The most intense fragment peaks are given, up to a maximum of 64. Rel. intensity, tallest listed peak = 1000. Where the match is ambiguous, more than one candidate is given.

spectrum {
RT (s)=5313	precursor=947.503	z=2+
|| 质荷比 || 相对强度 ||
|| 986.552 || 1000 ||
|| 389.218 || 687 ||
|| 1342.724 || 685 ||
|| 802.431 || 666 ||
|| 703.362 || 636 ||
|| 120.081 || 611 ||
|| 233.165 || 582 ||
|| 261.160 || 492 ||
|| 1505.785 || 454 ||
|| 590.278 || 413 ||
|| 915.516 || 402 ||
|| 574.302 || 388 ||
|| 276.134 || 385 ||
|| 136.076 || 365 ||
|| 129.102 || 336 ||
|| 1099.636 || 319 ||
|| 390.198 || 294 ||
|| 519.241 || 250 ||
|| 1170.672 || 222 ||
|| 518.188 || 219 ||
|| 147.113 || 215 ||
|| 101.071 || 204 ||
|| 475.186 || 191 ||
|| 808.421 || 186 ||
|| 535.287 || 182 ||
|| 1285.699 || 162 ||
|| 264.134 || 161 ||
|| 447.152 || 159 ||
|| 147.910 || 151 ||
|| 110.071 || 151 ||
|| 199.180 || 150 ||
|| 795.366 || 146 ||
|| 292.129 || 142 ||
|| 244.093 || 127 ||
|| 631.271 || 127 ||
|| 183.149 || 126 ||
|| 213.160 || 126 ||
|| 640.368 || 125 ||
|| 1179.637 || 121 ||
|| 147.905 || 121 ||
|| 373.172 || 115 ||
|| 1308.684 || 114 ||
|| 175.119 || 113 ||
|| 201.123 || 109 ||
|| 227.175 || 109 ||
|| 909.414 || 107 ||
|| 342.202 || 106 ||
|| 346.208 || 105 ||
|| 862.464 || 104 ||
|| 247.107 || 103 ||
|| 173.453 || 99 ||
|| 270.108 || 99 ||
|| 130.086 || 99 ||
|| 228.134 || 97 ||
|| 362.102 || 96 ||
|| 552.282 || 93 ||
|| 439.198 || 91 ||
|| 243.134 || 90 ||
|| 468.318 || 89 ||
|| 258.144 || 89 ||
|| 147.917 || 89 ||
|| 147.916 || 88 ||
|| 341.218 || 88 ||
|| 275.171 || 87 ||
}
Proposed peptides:
- IFQYGDAIAIVLAENEK [secure]
Modified residues: none | Formula: C87H136N20O27 | Monoisotopic mass: 1892.9884 Da | Intensity explained: 72% | Backbone bonds with an ion: 14 of 16 | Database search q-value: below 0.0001 | Neutral mass: 1892.991 Da
Fragment ions: [(101.07, "immonium Q"), (120.08, "immonium F"), (129.10, "y1-H2O"), (130.09, "y1-NH3"), (136.08, "immonium Y"), (147.11, "y1"), (213.16, "internal-IV"), (233.17, "a2"), (244.09, "internal-EN"), (258.14, "y2-H2O"), (261.16, "b2"), (264.13, "internal-QY-CO"), (276.13, "internal-FQ"), (292.13, "internal-QY"), (373.17, "y3-NH3"), (389.22, "b3"), (390.20, "y3"), (439.20, "internal-FQY"), (519.24, "y4"), (552.28, "b4"), (590.28, "y5"), (703.36, "y6"), (795.37, "b7"), (802.43, "y7"), (808.42, "y15-H2O++"), (915.52, "y8"), (986.55, "y9"), (1099.64, "y10"), (1170.67, "y11"), (1285.70, "y12"), (1342.72, "y13"), (1505.79, "y14")]

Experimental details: Species listed for the study: Sulfurospirillum multivorans and Sulfurospirillum cavolei NBRC 109482. Conditions of this sample: material: cells; extract: crude extract, short SDS gel cleanup. The proteins were cleaved with trypsin. Measured on Orbitrap Fusion (HCD).